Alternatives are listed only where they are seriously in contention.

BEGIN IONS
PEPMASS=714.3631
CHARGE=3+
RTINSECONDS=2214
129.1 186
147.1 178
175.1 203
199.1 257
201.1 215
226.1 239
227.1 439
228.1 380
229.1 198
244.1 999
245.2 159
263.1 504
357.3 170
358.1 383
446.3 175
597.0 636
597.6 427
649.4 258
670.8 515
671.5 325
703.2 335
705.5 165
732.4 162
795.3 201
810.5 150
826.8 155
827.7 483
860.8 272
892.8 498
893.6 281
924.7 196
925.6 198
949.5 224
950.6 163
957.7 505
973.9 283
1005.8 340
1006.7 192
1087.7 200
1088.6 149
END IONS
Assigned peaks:
244.1	y2
597.0	y10++
670.8	y17+++
892.8	y15++ or b15++
358.1	b3
1005.8	y17++
703.2	y12++
226.1	y2-H2O
949.5	b16++ or b8
201.1	a2
129.1	y1-H2O
147.1	y1
357.3	y3
826.8	y14++
810.5	y7
Candidate: MPEMTM(+15.99)PDIRLPEVQLPK
Confidence: fairly confident, 95%
Other candidates: MPEM(+15.99)TMPDIRLPEVQLPK - doubtful, 5%
The doubt is over which residue is modified.
Chemical formula: C93H157N23O28S3 | Explained intensity: 44% | Backbone bonds with an ion: 9 of 17 | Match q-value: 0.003 | From protein: Periaxin (Prx, O55103) | Precursor neutral mass: 2140.067 Da

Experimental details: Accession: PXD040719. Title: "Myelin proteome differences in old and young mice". Sample origin: Mus musculus. Conditions of this sample: strain: C57BL/6J; material: sciatic nerve myelin fraction (pooled nerves); extract: myelin isolated by sucrose gradient ultracentrifugation. Protein cleavage by trypsin. MS instrument: Orbitrap Fusion Lumos | fragmentation: HCD. MS2 resolution: low (0.5 m/z tolerance).